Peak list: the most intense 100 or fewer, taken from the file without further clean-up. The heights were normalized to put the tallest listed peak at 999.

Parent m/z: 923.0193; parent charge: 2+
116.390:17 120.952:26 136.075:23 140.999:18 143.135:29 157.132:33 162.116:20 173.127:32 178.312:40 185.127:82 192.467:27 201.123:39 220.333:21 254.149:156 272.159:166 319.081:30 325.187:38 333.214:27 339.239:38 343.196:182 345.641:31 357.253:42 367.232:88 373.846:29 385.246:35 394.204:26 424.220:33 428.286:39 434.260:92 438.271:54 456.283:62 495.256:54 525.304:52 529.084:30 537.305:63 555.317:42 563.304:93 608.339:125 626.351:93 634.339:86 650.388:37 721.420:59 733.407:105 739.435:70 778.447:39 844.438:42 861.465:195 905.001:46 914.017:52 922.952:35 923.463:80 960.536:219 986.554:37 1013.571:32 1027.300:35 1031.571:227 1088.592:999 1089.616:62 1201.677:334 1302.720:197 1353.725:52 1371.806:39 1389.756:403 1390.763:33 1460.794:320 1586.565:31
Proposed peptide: IASIASTLGAVQVAETSVK
ID confidence: 0.99
Mods: none | Calculated mass: 1844.0255 Da | Error: -0.8 ppm | Backbone bonds with an ion: 15 of 18 | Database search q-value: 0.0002 | Observed mass: 1844.024 Da | Residues whose order the peaks leave open: I1-A2, S17-K19
Identified fragments: 157.132 a2, 173.127 int(SI-CO), 185.127 b2, 201.123 int(SI), 254.149 b3-H2O, 272.159 b3, 333.214 y3, 343.196 int(ASIA), 367.232 b4-H2O, 385.246 b4, 428.286 a5, 434.260 y4, 438.271 b5-H2O, 456.283 b5, 525.304 b6-H2O, 563.304 y5, 626.351 b7-H2O, 634.339 y6, 733.407 y7, 739.435 b8-H2O, 844.438 y8-NH3, 861.465 y8, 914.017 parent-H2O²⁺, 960.536 y9, 1013.571 y10-H2O, 1031.571 y10, 1088.592 y11, 1201.677 y12, 1302.720 y13, 1389.756 y14, 1390.763 y14 isotope, 1460.794 y15

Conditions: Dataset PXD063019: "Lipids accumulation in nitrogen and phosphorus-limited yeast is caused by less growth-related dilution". Species in the dataset: Yarrowia lipolytica and Rhodotorula toruloides. Enzymatic digestion was performed using trypsin. Spectra were acquired by HCD fragmentation.